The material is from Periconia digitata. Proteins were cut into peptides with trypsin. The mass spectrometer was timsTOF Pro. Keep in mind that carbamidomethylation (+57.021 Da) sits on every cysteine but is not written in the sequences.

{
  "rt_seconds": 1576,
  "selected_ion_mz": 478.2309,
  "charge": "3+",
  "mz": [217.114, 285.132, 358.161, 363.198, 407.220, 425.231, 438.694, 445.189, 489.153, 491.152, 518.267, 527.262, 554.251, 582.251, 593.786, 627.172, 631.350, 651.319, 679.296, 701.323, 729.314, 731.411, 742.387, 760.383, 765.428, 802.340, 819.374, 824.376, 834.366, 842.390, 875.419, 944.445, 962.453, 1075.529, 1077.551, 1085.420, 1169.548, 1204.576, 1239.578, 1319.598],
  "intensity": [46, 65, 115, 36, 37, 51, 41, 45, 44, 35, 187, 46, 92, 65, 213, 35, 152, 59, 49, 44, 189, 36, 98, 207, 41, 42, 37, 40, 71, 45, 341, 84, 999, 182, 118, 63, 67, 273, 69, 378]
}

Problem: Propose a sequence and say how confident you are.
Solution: LDEISDEIHFSK
Assignment confidence: 99%
Next best: none

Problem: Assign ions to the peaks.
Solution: {"y8": 962.453, "y11": 1319.598, "y7": 875.419, "y10": 1204.576, "y10-H2O 2+": 593.786, "y6": 760.383, "y4": 518.267, "y9": 1075.529, "y5": 631.350, "b3": 358.161, "y6-H2O": 742.387, "y8-H2O": 944.445, "HF internal": 285.132, "y2-NH3": 217.114, "DEIS internal": 445.189, "b7": 802.340, "y3-H2O": 363.198}

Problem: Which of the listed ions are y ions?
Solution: y4, y5, y6, y7, y8, y9, y10 and y11.

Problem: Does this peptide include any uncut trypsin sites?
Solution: None present.